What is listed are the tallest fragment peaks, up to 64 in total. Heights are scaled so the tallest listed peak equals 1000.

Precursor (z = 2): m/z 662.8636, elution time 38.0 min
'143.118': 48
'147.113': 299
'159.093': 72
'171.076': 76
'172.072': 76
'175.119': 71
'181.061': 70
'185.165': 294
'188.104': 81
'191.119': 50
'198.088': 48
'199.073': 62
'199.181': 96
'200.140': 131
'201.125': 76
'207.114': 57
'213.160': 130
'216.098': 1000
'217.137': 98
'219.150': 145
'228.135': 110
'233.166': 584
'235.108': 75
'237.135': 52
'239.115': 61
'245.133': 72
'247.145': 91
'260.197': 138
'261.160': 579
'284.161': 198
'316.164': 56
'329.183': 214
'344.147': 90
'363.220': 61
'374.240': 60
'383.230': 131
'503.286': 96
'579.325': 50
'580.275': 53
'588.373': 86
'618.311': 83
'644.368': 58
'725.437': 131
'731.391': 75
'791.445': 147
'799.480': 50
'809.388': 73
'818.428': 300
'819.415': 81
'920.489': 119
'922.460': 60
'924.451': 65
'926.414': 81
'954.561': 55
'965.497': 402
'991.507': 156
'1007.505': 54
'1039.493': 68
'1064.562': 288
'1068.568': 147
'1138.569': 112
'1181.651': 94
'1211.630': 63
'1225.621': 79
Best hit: IFVFSLDENIK
Conf.: 0.99
Alternative assignments: none close
Monoisotopic mass: 1323.7075 Da
Precursor error: +3.9 ppm
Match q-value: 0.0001
Peak assignments: y1 (147.113); a2 (233.166); y2 (260.197); b2 (261.160); y3 (374.240); y4 (503.286); y5 (618.311); y6 (731.391); y7 (818.428); y8 (965.497); y9 (1064.562); y10 (1211.630)
Further peaks fit a co-eluting peptide: TNIVLDDVHTNMLIDDIHTNILK (4+), giving b2 (216.098); b3 (329.183); y5 (588.373); y6 (725.437); y9 (1068.568); y10 (1181.651)

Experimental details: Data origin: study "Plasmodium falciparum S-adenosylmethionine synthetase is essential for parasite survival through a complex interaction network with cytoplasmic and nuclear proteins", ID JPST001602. Sample details: organism: Plasmodium falciparum; strain: NF54; extract: streptavidin pull-down of biotinylated proteins; method: nanoLC-MS/MS Orbitrap Exploris 480 DDA positive mode. The proteins were cleaved with trypsin. The method of fragmentation was HCD.